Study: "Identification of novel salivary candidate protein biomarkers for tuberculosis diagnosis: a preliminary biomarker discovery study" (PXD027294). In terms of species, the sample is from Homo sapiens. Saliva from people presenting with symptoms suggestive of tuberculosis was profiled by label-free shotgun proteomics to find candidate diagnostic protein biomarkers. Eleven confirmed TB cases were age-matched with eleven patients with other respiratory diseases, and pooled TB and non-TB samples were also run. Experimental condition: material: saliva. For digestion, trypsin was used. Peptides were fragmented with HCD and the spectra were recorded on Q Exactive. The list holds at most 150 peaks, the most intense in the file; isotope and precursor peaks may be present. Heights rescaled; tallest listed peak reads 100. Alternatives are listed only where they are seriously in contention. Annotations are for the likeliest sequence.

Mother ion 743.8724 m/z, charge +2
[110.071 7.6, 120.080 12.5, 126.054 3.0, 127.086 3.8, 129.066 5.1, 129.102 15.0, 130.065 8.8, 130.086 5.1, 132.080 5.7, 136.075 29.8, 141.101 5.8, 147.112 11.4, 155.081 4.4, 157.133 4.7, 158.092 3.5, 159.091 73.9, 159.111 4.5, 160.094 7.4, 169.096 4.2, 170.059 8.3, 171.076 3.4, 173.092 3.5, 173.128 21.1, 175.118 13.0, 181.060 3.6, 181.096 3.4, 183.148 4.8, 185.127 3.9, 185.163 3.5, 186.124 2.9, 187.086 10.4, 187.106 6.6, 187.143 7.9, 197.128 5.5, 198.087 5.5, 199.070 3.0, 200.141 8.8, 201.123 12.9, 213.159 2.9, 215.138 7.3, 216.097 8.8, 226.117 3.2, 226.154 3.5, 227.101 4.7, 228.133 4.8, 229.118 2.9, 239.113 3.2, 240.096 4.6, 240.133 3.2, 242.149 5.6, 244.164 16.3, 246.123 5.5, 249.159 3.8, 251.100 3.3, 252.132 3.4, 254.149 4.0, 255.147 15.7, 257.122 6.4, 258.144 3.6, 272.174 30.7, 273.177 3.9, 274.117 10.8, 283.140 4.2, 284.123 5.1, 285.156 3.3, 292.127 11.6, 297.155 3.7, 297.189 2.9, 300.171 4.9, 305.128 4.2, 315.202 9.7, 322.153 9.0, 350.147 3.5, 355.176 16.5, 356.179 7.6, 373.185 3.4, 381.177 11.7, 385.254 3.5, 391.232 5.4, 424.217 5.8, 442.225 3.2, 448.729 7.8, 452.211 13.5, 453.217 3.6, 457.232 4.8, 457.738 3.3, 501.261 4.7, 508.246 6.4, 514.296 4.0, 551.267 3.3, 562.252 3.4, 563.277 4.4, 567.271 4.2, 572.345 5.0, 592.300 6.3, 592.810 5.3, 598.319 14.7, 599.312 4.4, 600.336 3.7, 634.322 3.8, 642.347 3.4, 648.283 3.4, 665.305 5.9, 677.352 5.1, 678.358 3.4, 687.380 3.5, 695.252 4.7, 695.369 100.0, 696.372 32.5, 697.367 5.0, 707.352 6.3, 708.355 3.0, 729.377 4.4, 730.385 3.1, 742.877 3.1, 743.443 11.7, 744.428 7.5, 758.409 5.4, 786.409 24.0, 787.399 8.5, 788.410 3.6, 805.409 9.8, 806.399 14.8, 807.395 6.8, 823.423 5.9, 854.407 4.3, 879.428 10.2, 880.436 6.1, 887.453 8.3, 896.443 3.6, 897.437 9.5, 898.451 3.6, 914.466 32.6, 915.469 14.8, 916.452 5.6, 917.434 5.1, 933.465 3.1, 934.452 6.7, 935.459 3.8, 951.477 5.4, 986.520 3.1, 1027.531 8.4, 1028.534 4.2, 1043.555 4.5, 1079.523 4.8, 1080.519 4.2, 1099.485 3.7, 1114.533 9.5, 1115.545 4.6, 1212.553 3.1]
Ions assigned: 129.102 y(1)-H2O | 130.086 y(1)-NH3 | 136.075 imm. Y | 147.112 y(1) | 159.091 imm. W | 159.111 a(2) | 160.094 imm. W isotope | 169.096 b(2)-H2O | 187.106 b(2) | 226.154 y(2)-H2O | 244.164 y(2) | 252.132 internal-PPG | 284.123 internal-PGT[+27.9949] | 297.189 y(3)-H2O | 315.202 y(3) | 355.176 b(3)-H2O | 356.179 b(3)-H2O isotope | 373.185 b(3) | 381.177 internal-PPGT[+27.9949] | 452.211 internal-PPGT[+27.9949]A | 453.217 internal-PPGT[+27.9949]A isotope | 501.261 y(5) | 598.319 y(6) | 677.352 y(7)-H2O | 678.358 y(7)-H2O isotope | 695.369 y(7) | 696.372 y(7) isotope | 805.409 y(8)-H2O | 806.399 y(8)-NH3 | 823.423 y(8) | 933.465 y(9)-H2O | 934.452 y(9)-NH3 | 935.459 y(9)-NH3 isotope | 951.477 y(9) | 1114.533 y(10) | 1115.545 y(10) isotope
Peptide call: VSWYQQPPGT[+27.9949]APK (85%); alternatively none of these (15%)
PTMs: formylation on T10
Chemical formula: C69H99N17O20
Calculated monoisotopic mass: 1485.7252 Da
Precursor mass error: +3.4 ppm
Matched intensity: 40%
Source protein: Immunoglobulin lambda variable 2-18 (IGLV2-18, A0A075B6J9)
Protein's organism: Homo sapiens
Observed mass: 1485.730 Da
Residues the ladder does not order: V1-S2, G9-T10